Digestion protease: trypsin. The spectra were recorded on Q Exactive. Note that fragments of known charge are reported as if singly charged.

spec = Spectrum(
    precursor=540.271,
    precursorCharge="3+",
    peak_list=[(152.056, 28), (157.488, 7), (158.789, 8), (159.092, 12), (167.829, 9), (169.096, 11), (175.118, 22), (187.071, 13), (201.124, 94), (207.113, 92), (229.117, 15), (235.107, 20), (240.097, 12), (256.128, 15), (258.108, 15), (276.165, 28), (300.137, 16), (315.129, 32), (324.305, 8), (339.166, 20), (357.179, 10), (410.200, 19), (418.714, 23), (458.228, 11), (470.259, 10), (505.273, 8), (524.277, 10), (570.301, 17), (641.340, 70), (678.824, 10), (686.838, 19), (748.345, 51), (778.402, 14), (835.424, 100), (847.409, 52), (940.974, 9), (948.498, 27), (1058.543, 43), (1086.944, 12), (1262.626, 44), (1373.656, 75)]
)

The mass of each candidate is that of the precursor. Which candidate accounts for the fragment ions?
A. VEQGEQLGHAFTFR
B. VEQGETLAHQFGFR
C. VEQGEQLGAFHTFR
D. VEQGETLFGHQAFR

(A)
Matched b and y ions per candidate: 9 for A, 4 for B, 7 for C and 4 for D.

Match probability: 99%
Fragment annotation: 175.118 -> y1; 187.071 -> internal GE; 201.124 -> a2; 229.117 -> b2; 240.097 -> internal EQ-18; 258.108 -> internal EQ; 315.129 -> internal EQG; 339.166 -> b3-18; 357.179 -> b3; 570.301 -> y4; 641.340 -> y5; 686.838 -> y12-18^2; 778.402 -> y6; 835.424 -> y7; 948.498 -> y8; 1058.543 -> y9-18; 1262.626 -> y11; 1373.656 -> y12-17